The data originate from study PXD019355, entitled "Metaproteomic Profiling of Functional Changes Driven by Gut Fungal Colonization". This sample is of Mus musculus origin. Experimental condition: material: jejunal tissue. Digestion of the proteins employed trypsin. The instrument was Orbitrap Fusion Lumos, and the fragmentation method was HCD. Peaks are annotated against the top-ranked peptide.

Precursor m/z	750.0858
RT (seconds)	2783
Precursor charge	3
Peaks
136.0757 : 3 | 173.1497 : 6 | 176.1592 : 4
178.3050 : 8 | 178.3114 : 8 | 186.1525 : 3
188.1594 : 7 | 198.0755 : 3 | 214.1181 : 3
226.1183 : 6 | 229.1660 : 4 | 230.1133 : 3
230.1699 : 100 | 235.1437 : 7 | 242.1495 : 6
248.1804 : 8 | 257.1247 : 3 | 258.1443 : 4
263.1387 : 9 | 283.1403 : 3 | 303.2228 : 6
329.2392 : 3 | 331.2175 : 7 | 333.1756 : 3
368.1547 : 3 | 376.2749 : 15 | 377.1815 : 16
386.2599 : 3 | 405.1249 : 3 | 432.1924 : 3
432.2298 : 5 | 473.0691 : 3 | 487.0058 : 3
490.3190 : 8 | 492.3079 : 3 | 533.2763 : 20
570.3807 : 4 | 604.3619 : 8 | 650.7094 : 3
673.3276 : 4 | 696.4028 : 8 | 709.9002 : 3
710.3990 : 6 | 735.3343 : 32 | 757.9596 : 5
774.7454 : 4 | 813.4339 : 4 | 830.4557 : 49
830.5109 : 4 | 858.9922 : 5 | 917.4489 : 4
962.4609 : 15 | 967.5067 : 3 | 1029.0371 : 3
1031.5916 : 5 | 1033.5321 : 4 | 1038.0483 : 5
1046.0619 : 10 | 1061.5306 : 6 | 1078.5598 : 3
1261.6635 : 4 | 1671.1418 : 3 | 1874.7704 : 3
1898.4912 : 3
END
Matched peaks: tag ion (230.1699); a1 (303.2228); b1 (331.2175); y1 (376.2749); SDSD internal (405.1249); y2 (490.3190); b3 (533.2763); y3 (604.3619); b9(2+) (709.9002); b5 (735.3343); y5-NH3 (813.4339); y5 (830.4557); b7 (962.4609); a8 (1033.5321); b8 (1061.5306)
Possible peptides:
1. [TMT6plex]-TSDSDINVK[TMT6plex]PENNK[TMT6plex] [confident, 99%]
Mods: a TMT 6/10/11-plex tag on the N-terminus, a TMT 6/10/11-plex tag on K9 and a TMT 6/10/11-plex tag on K14
Chemical formula: C87[13C]12H165N22[15N]3O33
Calculated mass: 2247.2315 Da
Precursor error: +1.8 ppm
From protein: Adhesion G-protein coupled receptor G7 (Adgrg7, Q8BM96)
Location: 495-508
Residues whose order the peaks leave open: S2-D3, S4-D5, I6-N7, P10-E11